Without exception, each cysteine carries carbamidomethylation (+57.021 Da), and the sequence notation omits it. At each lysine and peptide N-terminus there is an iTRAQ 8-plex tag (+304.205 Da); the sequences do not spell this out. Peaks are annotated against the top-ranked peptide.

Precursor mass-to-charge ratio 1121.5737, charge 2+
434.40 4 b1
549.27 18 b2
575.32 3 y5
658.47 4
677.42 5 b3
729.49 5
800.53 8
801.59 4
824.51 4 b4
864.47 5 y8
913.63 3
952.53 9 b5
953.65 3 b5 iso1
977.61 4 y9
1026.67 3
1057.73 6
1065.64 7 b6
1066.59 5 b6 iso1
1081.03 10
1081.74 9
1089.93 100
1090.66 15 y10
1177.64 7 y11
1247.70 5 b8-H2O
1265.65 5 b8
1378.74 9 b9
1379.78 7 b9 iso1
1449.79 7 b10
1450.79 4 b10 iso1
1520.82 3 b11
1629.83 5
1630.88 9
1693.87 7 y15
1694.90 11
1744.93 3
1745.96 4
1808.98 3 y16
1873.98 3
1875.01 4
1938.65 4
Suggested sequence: EDQFQLSLLAAM(ox)GNTQR, 99%
Calculated monoisotopic mass: 2241.1366 Da; Protein match: Coatomer subunit beta (Copb1, P23514); Measured neutral mass: 2241.133 Da; Stretches of unproven order: G13-R17

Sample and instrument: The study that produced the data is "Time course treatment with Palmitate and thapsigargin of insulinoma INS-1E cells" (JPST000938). Organism(s): Rattus rattus. Sample conditions: material: INS-1E insulinoma cells; strain: INS-1E. Peptides were generated by digestion with trypsin. Precursors were fragmented using CID; instrument: LTQ Orbitrap Velos. Fragments were measured at unit resolution, so match them within 0.5 m/z.